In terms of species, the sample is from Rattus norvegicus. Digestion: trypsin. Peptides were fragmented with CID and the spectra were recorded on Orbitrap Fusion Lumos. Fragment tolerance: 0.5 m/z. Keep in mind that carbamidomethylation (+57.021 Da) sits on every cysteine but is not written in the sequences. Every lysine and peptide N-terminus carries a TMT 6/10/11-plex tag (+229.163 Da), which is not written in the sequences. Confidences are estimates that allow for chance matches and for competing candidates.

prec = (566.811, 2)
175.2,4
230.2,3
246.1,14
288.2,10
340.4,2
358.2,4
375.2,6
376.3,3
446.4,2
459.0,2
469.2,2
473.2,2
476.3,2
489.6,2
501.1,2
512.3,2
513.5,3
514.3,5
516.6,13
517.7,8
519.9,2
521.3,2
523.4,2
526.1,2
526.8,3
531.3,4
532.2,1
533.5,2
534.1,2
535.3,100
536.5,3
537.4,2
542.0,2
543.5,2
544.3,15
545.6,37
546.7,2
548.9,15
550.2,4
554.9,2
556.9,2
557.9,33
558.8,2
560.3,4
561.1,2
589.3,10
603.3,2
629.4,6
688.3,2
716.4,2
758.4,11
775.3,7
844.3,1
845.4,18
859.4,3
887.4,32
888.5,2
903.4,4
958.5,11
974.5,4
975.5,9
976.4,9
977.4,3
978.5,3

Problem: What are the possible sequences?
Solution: QSALEEAR (0.99)

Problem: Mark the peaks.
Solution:
y(1)	175.2
y(2)	246.1
b(1)	358.2
y(3)	375.2
parent-H2O++	557.9
b(4)	629.4
b(5)	758.4
y(7)	775.3
a(6)	859.4
b(6)	887.4
b(6) isotope	888.5
b(7)	958.5

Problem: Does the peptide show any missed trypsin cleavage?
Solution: No.

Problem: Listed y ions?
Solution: y1, y2, y3 and y7.